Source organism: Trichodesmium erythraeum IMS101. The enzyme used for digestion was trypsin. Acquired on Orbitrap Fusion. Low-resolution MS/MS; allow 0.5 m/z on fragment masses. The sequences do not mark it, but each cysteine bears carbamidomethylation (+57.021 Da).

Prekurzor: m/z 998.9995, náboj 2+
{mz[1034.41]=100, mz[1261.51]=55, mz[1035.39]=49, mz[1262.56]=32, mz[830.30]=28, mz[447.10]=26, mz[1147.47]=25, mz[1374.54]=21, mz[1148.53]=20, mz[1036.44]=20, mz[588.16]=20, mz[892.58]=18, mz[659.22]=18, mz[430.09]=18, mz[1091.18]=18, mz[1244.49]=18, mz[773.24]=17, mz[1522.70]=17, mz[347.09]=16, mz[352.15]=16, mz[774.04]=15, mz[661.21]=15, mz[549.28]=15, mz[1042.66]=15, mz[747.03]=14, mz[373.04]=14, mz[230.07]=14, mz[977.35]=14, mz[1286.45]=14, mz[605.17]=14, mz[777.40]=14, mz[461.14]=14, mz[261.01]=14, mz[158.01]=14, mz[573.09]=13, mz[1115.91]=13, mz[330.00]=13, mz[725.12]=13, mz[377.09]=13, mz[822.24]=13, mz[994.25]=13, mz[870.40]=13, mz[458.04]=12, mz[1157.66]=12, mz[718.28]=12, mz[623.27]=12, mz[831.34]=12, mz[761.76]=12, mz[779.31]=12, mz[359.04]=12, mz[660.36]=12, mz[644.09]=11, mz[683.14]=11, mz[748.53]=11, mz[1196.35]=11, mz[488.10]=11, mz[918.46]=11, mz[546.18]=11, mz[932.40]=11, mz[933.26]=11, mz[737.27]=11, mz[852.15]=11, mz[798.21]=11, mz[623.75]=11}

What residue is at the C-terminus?
That is arginine (R).

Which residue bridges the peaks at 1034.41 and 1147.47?
Gap 113.06: leucine or isoleucine (L/I), residue mass 113.08.

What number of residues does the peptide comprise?
It has 18 residues.

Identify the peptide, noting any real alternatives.
MDTQFINIGFGNIVSANR, probability 99%

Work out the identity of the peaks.
y4 447.10
y5 +V 546.18
y6 +I 659.22
y7 +N 773.24
y8 +G 830.30
y9 +F 977.35
y10 +G 1034.41
y11 +I 1147.47
y12 +N 1261.51
y13 +I 1374.54
y17++ 933.26
y4-NH3 430.09
y12-NH3 1244.49
b3-H2O 330.00
b4-H2O 458.04
b5-H2O 605.17
b6-H2O 718.28
a7 822.24
y8 13C 831.34
y10 13C 1035.39
y11 13C 1148.53
y12 13C 1262.56

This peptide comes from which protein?
Putative regulatory protein Tery_2835 (Tery_2835, Q110R5), residues 1 to 18.

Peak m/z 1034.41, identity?
It is y10 at m/z 1034.41: the last 10 residues (GFGNIVSANR), charge 1+.

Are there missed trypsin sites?
There are none.

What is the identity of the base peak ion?
The signal at m/z 1034.41 is annotated y10: the last 10 residues (GFGNIVSANR), charge 1+.